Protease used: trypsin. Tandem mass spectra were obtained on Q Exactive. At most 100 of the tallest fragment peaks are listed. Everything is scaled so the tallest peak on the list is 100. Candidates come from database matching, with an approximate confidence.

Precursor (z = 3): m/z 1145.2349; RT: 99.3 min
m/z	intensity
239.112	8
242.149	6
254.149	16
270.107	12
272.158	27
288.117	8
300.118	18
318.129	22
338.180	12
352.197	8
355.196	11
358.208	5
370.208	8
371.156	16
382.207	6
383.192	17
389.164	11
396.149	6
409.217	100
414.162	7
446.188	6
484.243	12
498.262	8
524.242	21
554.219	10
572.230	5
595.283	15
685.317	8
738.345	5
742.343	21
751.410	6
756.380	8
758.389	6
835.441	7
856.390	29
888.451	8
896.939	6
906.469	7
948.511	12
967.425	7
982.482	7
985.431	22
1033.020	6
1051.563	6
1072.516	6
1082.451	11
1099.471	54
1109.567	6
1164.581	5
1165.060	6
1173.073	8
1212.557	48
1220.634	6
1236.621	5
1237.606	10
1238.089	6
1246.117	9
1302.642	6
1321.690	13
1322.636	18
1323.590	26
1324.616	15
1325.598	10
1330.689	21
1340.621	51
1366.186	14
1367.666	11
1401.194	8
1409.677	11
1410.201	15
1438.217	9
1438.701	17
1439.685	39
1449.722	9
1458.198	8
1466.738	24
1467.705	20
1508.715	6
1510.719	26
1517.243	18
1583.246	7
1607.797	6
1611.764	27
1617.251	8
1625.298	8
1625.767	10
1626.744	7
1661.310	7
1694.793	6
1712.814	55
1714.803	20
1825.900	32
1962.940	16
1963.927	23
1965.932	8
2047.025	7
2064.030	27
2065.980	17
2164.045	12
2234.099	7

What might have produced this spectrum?
IASETGGSAGLQQAVTHLTTAVQLNENFADAYR (very strong, 99%)

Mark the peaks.
338.180 = y2, 409.217 = y3, 524.242 = y4, 595.283 = y5, 742.343 = y6, 856.390 = y7, 985.431 = y8, 1099.471 = y9, 1212.557 = y10, 1340.621 = y11, 1439.685 = y12, 1510.719 = y13, 1611.764 = y14, 1712.814 = y15, 1825.900 = y16, 1962.940 = y17, 2064.030 = y18, 2234.099 = y20, 1366.186 = y25++, 1438.217 = y27++, 1466.738 = y28++, 1517.243 = y29++, 1625.298 = y31++, 272.158 = b3, 1072.516 = b12, 967.425 = y8-H2O, 1082.451 = y9-NH3, 1323.590 = y11-NH3, 1694.793 = y15-H2O, 1173.073 = y21-NH3++, 1236.621 = y22-H2O++, 1401.194 = y26-NH3++, 1458.198 = y28-NH3++, 1508.715 = y29-NH3++, 254.149 = b3-H2O, 383.192 = b4-H2O, 484.243 = b5-H2O, 685.317 = b8-H2O, 239.112 = int. TH, 242.149 = int. LQ, 270.107 = int. ASE-H2O, 288.117 = int. ASE, 300.118 = int. SET-H2O, 318.129 = int. SET, 352.197 = int. THL, 370.208 = int. LQQ, 389.164 = int. ASET

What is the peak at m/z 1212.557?
The signal at m/z 1212.557 corresponds to y10, namely the last 10 residues (LNENFADAYR), charge 1+.

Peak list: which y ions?
y2, y3, y4, y5, y6, y7, y8, y9, y10, y11, y12, y13, y14, y15, y16, y17, y18, y20, y25, y27, y28, y29 and y31.

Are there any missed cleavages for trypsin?
None.